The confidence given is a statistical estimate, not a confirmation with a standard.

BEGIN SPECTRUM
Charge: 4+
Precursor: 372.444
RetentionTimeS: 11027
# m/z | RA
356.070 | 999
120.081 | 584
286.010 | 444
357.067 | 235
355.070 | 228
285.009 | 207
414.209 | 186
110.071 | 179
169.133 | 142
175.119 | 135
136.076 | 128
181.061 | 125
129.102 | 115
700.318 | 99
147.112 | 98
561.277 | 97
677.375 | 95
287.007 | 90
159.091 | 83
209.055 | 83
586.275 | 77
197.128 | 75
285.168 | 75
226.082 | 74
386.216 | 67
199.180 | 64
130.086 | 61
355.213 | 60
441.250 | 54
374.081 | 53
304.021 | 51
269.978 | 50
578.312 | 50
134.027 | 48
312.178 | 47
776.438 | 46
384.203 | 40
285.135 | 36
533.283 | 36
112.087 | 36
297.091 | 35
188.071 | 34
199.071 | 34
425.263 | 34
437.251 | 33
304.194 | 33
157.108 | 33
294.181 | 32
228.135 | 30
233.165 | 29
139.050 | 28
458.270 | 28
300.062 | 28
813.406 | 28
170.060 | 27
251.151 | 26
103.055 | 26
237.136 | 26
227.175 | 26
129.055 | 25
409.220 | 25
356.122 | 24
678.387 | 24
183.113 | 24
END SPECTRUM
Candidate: RQEFLLNC[Carboxymethyl]LHR
ID confidence: 99%
Other candidates: none
Modifications: carboxymethylation on C8
Calculated monoisotopic mass: 1485.7511 Da
Bond coverage: 9 of 10
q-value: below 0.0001
Measured neutral mass: 1485.747 Da
Identified fragments:
m/z 175.119: y1
m/z 312.178: y2
m/z 425.263: y3
m/z 586.275: y4
m/z 700.318: y5
m/z 813.406: y6
m/z 285.168: b2
m/z 414.209: b3
m/z 561.277: b4
m/z 157.108: y1-H2O
m/z 386.216: a3
m/z 533.283: a4
m/z 110.071: H immonium
m/z 112.087: R-NH3 immonium
m/z 120.081: F immonium

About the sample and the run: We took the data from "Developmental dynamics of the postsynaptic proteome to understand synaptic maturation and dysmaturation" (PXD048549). Organisms in this study: Callithrix jacchus and Mus musculus. Experimental condition: health: normal; time: adult; extract: postsynaptic density fraction. For digestion, trypsin was used. MS2 spectra: HCD, acquired on Q Exactive HF-X.